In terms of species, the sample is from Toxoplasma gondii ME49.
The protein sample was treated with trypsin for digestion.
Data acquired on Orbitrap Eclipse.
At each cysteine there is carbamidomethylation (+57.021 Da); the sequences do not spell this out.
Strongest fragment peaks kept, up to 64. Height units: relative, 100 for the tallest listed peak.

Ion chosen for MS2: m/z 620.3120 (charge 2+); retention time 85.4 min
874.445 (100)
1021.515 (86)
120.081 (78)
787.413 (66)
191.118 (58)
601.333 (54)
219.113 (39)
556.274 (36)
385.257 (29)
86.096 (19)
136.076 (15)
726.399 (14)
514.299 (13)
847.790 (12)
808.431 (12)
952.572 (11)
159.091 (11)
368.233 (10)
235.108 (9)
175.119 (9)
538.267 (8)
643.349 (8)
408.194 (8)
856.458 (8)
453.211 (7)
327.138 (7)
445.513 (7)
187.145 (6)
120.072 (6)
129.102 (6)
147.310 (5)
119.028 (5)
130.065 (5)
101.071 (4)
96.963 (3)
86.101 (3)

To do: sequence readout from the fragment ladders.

The precursor at m/z 620.3120 with charge 2+ has a neutral mass of 1238.609 Da.

y ladder (C-terminus first), start = water + proton (19.018):
y1 175.119: +156.101 = R
y3 385.257: +210.138 = a gap that could be L/I + P
y4 514.299: +129.042 = E
y5 601.333: +87.034 = S
y6 787.413: +186.080 = W
y7 874.445: +87.032 = S
y8 1021.515: +147.070 = F
From the last y ion to the whole peptide (MH+): 218.10 = a gap that could be A + F

b-ion ladder, read starting at the N-terminus, from a single proton (1.007):
b2 219.113: +218.106 = a gap that could be A + F
b4 453.211: +234.098 = a gap that could be A + Y, or F + S, or H + P

Putting the steps together: <gap 218.106>FSWSE<gap 210.138>R. This is not a full sequence.

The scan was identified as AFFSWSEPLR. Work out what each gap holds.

AF weighs 218.106, for the gap of 218.106.
PL weighs 210.137, for the gap of 210.138.
Total: 1238.608 Da calculated, 1238.609 Da from the precursor.

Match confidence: high, 99%
Labelled peaks: imm L/I = 86.096, imm F = 120.081, imm W = 159.091, y(1) = 175.119, a(2) = 191.118, b(2) = 219.113, internal-FS = 235.108, y(3)-NH3 = 368.233, y(3) = 385.257, b(4) = 453.211, y(4) = 514.299, y(5) = 601.333, y(6) = 787.413, y(7) = 874.445, y(8) = 1021.515